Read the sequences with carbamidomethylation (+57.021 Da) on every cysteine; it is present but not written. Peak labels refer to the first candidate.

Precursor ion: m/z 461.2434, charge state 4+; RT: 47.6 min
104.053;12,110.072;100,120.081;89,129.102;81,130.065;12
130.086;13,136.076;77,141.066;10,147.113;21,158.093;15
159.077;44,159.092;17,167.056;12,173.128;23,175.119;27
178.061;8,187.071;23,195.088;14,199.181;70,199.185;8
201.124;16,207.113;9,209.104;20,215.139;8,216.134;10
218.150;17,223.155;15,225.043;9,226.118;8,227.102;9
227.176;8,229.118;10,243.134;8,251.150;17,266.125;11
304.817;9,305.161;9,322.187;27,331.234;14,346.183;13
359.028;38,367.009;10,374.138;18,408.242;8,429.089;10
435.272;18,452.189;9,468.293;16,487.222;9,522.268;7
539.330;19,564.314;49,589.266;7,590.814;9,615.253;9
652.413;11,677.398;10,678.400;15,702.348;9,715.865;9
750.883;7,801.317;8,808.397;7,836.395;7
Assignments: 147.113: y1 +K, 218.150: y2 +A, 331.234: y3 +L, 468.293: y4 +H, 539.330: y5 +A, 652.413: y6 +L, 408.242: y7++ +Y, 750.883: y14++, 808.397: y15++ +D, 227.176: b2 +II, 129.102: y1-H2O, 130.086: y1-NH3, 201.124: y2-NH3, 199.181: a2, 266.125: int(AGH), 322.187: int(LAH), 435.272: int(LAHL), 110.072: immonium H, 136.076: immonium Y
Proposed peptide: IIDAAGHYADYLAHLAK
Confidence: 0.99
Also possible: none in contention
Theoretical neutral mass: 1840.9472 Da | Precursor mass error: -1.5 ppm | Explained intensity: 44% | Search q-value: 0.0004 | Order taken from the database: A4-D10

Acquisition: Proteins were digested with trypsin. The instrument used was Q Exactive.